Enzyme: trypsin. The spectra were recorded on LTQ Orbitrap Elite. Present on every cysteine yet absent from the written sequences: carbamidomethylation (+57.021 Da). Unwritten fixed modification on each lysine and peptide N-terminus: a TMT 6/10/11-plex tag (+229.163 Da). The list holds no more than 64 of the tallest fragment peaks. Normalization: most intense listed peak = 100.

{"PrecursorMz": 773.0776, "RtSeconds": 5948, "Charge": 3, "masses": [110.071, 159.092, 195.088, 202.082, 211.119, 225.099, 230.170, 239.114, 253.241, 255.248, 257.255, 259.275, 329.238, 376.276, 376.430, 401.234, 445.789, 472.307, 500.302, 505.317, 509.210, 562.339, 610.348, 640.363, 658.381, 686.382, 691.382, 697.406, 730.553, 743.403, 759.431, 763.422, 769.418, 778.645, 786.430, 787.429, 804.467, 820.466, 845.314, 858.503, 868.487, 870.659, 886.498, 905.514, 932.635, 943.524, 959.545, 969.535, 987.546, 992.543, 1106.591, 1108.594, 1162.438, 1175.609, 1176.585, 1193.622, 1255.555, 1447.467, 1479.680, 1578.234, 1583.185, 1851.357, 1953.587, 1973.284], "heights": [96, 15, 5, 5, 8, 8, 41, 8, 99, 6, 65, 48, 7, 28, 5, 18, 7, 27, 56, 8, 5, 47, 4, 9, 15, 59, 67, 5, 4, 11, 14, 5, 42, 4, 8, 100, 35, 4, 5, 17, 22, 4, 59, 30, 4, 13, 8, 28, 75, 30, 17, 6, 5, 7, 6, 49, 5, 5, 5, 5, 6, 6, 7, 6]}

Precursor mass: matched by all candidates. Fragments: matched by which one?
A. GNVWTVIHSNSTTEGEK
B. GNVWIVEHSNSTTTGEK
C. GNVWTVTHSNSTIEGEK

The answer is GNVWTVTHSNSTIEGEK, option C. How many b and y ions does each candidate match? 9 for A, 6 for B and 15 for C.

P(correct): 99%
Explained peaks: imm. H 110.071 | imm. W 159.092 | internal SN 202.082 | internal TH-CO 211.119 | internal HS 225.099 | cleaved tag 230.170 | internal TH 239.114 | y_1+ 376.276 | b_2+ 401.234 | a_3+ 472.307 | b_3+ 500.302 | y_2+ 505.317 | y_3+ 562.339 | b_4+ 686.382 | y_4+ 691.382 | a_5+ 759.431 | b_5-H2O+ 769.418 | b_5+ 787.429 | y_5+ 804.467 | a_6+ 858.503 | b_6-H2O+ 868.487 | b_6+ 886.498 | y_6+ 905.514 | a_7+ 959.545 | b_7-H2O+ 969.535 | b_7+ 987.546 | y_7+ 992.543 | y_8+ 1106.591 | y_9-H2O+ 1175.609 | y_9-NH3+ 1176.585 | y_9+ 1193.622